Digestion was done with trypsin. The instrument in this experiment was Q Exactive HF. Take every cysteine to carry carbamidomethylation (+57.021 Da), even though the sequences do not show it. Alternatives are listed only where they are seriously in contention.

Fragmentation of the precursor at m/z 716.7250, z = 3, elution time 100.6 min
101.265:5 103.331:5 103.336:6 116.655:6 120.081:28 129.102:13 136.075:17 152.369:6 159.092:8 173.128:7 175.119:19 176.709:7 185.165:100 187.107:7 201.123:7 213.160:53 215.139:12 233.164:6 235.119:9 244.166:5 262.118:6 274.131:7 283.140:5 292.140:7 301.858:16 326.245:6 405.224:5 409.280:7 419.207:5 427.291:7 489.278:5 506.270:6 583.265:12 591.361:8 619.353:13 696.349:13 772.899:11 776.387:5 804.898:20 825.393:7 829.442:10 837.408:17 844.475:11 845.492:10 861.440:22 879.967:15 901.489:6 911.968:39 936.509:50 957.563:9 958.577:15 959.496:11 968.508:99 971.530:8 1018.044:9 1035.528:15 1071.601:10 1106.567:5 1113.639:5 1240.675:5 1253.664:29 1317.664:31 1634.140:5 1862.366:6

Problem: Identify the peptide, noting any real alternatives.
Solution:
1. LVLTLGPHPNAPLELYMNR | 0.99

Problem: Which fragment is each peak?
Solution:
136.075 imm. Y
175.119 y1
185.165 a2
213.160 b2
215.139 internal LT
235.119 internal PH
283.140 internal PNA
292.140 internal GPH
326.245 b3
405.224 internal LGPH
409.280 b4-H2O
427.291 b4
583.265 y4
696.349 y5
776.387 y13++
804.898 y14++
825.393 y6
861.440 y15++
911.968 y16++
959.496 y17-H2O++
968.508 y17++
1018.044 y18++
1035.528 y8
1106.567 y9
1113.639 b11
1317.664 y11

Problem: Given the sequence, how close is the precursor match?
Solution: Theoretical m/z 716.7260; mass error -1.4 ppm.

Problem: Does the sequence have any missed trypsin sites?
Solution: The peptide contains none.

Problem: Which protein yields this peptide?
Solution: Protocadherin Fat 4 (FAT4, A0A2B4T2G2), residues 3648 to 3666.

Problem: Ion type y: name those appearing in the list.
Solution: y1, y4, y5, y6, y8, y9, y11, y13, y14, y15, y16, y17 and y18.